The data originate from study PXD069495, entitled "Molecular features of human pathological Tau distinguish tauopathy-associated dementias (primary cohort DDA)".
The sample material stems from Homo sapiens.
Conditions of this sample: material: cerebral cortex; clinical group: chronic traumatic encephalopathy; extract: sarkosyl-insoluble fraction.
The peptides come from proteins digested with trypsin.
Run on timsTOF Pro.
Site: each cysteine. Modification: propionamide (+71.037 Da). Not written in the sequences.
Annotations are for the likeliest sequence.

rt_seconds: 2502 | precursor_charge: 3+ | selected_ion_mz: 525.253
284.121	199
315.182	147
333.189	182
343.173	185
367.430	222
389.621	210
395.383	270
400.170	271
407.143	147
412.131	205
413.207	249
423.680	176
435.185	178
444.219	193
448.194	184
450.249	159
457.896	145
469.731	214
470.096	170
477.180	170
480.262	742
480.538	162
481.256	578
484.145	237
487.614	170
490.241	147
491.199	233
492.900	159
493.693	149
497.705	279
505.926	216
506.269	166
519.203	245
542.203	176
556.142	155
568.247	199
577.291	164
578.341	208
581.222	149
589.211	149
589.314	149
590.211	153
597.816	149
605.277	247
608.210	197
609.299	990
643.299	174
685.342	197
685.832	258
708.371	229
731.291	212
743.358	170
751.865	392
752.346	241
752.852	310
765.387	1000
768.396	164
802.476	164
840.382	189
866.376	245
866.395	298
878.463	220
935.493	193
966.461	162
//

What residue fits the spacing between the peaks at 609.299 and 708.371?
Difference 99.072, in line with valine (V) (residue mass 99.068).

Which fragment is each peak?
* 333.189 = y3+ +GTR
* 480.262 = y4+ +F
* 609.299 = y5+ +E
* 708.371 = y6+ +V
* 765.387 = y7+ +G
* 878.463 = y8+ +I
* 751.865 = y13++
* 866.376 = b8+
* 315.182 = y3-H2O+
* 481.256 = y9-H2O++
* 685.342 = y12-H2O++
* 685.832 = y12-NH3++
* 743.358 = y13-NH3++
* 435.185 = internal-EFGT

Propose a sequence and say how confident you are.
ADCPHTIGVEFGTR
Match probability: 99%

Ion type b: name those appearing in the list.
b8.